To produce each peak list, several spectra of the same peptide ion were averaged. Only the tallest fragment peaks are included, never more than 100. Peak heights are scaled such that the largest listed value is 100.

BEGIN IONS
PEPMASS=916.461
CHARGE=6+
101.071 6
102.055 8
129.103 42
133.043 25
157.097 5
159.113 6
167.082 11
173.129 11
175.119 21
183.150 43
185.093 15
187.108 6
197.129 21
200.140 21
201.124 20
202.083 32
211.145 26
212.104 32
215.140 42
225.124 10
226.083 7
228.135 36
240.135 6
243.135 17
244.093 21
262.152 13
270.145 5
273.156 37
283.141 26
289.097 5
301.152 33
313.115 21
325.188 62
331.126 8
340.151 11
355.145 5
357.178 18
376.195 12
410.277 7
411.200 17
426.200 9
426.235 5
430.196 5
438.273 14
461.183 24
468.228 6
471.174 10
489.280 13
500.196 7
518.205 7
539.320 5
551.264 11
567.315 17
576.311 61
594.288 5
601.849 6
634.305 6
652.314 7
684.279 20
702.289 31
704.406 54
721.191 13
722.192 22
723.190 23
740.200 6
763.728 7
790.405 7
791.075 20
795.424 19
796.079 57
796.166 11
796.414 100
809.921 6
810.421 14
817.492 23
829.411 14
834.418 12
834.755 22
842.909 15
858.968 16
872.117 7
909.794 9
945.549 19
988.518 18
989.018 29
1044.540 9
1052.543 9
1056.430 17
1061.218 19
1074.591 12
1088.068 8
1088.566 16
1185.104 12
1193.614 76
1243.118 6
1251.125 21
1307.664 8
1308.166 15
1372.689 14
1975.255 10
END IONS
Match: SGGVC[Carbamidomethyl]GPSPPC[Carbamidomethyl]ITTVSVNESLLTPLNLEIDPNAQC[Carbamidomethyl]VKQEEKEQIKSLNSR
Confidence: fairly confident
Mods: carbamidomethylation on C5, carbamidomethylation on C11 and carbamidomethylation on C35; Calculated monoisotopic mass: 5492.7226 Da; Matched intensity: 61%; Backbone bonds with an ion: 24 of 49; Stretches of unproven order: S1-G3, P7-S8, P9-C11, I12-E28, C35-V36, K37-E40
Fragment annotation: imm Q at 101.07; imm E at 102.06; imm C(cam) at 133.04; y1 at 175.12; b3 at 202.08; y2 at 262.15; a4 at 273.16; b4-H2O at 283.14; b4 at 301.15; internal NES-H2O at 313.12; internal PLN at 325.19; internal NES at 331.13; internal PPC[Carbamidomethyl] at 355.15; internal NLE at 357.18; y3 at 376.20; internal PNAQ at 411.20; internal TPLN at 426.24; internal SVNE at 430.20; internal PLNL at 438.27; b5 at 461.18; internal PPC[Carbamidomethyl]I at 468.23; y4 at 489.28; b6-H2O at 500.20; b6 at 518.21; internal PLNLE at 567.32; y5 at 576.31; y10²⁺ at 601.85; internal PSPPC[Carbamidomethyl]I at 652.31; b8-H2O at 684.28; b8 at 702.29; y6 at 704.41; y19³⁺ at 763.73; y20³⁺ at 796.08; y20³⁺ M+1 at 796.41; y7 at 817.49; y21³⁺ at 834.42; y21³⁺ M+1 at 834.76; y14²⁺ at 858.97; y22³⁺ at 872.12; y8 at 945.55; y16²⁺ at 988.52; y16²⁺ M+1 at 989.02; y17²⁺ at 1052.54; b11 at 1056.43; y9 at 1074.59; y18²⁺ at 1088.07; y18²⁺ M+1 at 1088.57; y20-NH3²⁺ at 1185.10; y20²⁺ at 1193.61; y21²⁺ at 1251.13; y22²⁺ at 1307.66; y22²⁺ M+1 at 1308.17

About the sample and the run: In terms of species, the sample is from Homo sapiens. MS2 fragmentation method: HCD.